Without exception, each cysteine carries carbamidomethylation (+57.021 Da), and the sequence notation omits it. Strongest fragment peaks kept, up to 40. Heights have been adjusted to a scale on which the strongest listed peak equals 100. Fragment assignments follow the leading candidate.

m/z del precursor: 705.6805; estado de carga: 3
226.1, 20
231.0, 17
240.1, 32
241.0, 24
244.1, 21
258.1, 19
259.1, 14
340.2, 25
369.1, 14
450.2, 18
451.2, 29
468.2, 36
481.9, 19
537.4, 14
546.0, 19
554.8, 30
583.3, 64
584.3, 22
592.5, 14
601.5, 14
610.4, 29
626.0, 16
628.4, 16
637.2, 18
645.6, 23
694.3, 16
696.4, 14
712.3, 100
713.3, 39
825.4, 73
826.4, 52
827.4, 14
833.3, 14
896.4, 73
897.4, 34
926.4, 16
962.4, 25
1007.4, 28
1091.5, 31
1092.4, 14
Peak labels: y2 at 226.1, y3 at 340.2, y4-H2O at 450.2, y4-NH3 at 451.2, y4 at 468.2, b8 2+ at 481.9, b9-H2O 2+ at 537.4, b9 2+ at 546.0, y5 at 583.3, y5 iso1 at 584.3, b10 2+ at 610.4, b5-NH3 at 628.4, y6-H2O at 694.3, y6 at 712.3, y6 iso1 at 713.3, y7 at 825.4, b7 at 833.3, y8 at 896.4, y8 iso1 at 897.4, b8 at 962.4, y9-NH3 at 1007.4, b9 at 1091.5, b9 iso1 at 1092.4
Top candidate: K(+8)K(+8)EENSTEEQALEDQNAK(+8)
Assignment confidence: 99%
Formula: C66[13C]18H139N19[15N]6O37; Calculated monoisotopic mass: 2114.0190 Da; Precursor error: +0.3 ppm; Source protein: Something about silencing protein 10 (UTP3, Q9NQZ2); Residues: 391-408; Protein's organism: Homo sapiens

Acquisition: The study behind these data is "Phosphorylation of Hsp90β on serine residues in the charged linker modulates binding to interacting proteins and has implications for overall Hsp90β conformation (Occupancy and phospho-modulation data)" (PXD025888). Sampled organism(s): Homo sapiens. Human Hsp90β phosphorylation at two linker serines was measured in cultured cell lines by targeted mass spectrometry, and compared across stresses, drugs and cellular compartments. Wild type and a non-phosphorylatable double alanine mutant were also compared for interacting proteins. The peptides were measured on Orbitrap Fusion. MS2 resolution: low (0.5 m/z tolerance).